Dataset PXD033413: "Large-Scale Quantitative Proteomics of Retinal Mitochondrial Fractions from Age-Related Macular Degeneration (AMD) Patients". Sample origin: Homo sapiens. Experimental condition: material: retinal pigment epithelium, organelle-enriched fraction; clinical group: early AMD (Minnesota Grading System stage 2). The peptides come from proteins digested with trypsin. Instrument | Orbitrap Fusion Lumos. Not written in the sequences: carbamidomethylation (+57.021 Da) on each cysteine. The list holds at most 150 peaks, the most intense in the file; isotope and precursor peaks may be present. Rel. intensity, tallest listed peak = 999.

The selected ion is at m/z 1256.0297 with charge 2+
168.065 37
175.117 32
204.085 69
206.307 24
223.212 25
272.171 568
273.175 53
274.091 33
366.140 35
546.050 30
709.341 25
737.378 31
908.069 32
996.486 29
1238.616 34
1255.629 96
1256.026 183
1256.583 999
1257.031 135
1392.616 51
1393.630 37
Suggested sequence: RVSVCAETYNPDEEEEDTDPR, 0.60
Precursor neutral mass: 2510.045 Da
Fragment ions: 175.117 y1 +R; 272.171 y2 +P; 1392.616 b12; 1256.026 precursor++; 273.175 y2 isotope; 1393.630 b12 isotope